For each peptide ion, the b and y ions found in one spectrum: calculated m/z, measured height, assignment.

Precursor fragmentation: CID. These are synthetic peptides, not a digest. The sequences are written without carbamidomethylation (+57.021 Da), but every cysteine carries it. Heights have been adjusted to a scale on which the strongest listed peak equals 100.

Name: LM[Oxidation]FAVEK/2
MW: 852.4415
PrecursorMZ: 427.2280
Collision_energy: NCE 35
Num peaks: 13
147.1128 3 y1+
261.1267 24 b2+
276.1554 5 y2+
297.1683 1 y5++
370.6860 5 y6++
375.2238 4 y3+
408.1952 3 b3+
446.2609 8 y4+
479.2323 3 b4+
578.3007 4 b5+
593.3293 100 y5+
707.3433 4 b6+
740.3647 15 y6+

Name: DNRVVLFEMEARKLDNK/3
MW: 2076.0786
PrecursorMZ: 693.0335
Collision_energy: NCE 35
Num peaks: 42
188.5950 1 y3++
230.0771 1 b2+
243.1270 2 b4++
245.1370 1 y4++
261.1557 11 y2+
309.1845 2 y5++
349.2032 1 b6++
376.1827 2 y3+
386.1783 1 b3+
387.2350 1 y6++
422.7374 3 b7++
422.7536 3 y7++
485.2467 1 b4+
487.2587 2 b8++
487.2749 2 y8++
489.2667 2 y4+
552.7789 8 b9++
552.7952 8 y9++
584.3151 5 b5+
652.8188 2 b11++
697.3992 2 b6+
730.8694 4 b12++
747.3927 2 y12++
773.4628 2 y6+
794.9169 6 b13++
796.9269 4 y13++
844.4676 5 b7+
844.4999 5 y7+
846.4611 4 y14++
851.4589 26 b14++
908.9724 100 b15++
924.5117 4 y15++
965.9938 10 b16++
973.5101 8 b8+
973.5425 8 y8+
1104.5507 2 b9+
1104.5830 2 y9+
1233.5933 2 b10+
1233.6256 2 y10+
1304.6304 1 b11+
1380.6940 1 y11+
1460.7314 1 b12+

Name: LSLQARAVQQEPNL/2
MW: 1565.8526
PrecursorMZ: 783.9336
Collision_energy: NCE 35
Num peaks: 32
246.1448 3 y2+
314.2074 1 b3+
343.1976 48 y3+
442.2660 1 b4+
472.2402 11 y4+
484.2878 1 b9++
513.3031 1 b5+
548.3171 2 b10++
563.3042 1 y10++
600.2988 11 y5+
612.8384 9 b11++
627.3335 1 y11++
661.3647 5 b12++
669.4042 8 b6+
683.8755 3 y12++
718.3862 12 b13++
727.3915 1 y13++
728.3574 22 y6+
740.4413 7 b7+
827.4258 4 y7+
839.5098 51 b8+
898.4629 4 y8+
967.5684 37 b9+
1054.5640 4 y9+
1095.6270 43 b10+
1125.6011 4 y10+
1224.6696 100 b11+
1253.6597 1 y11+
1321.7223 1 b12+
1366.7438 1 y12+
1435.7653 1 b13+
1453.7758 1 y13+

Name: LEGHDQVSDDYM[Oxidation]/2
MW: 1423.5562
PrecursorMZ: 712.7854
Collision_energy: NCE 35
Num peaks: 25
243.1339 5 b2+
300.1554 1 b3+
329.1166 24 y2+
340.6536 1 b6++
390.1878 2 b7++
437.2143 6 b4+
444.1435 14 y3+
491.2173 1 b9++
548.7307 9 b10++
552.2413 14 b5+
559.1705 13 y4+
563.2113 6 y9++
591.7220 10 y10++
630.2624 14 b11++
646.2025 75 y5+
680.2998 45 b6+
745.2709 15 y6+
779.3682 100 b7+
866.4003 22 b8+
873.3295 8 y7+
981.4272 20 b9+
988.3564 6 y8+
1096.4541 42 b10+
1182.4368 8 y10+
1259.5175 74 b11+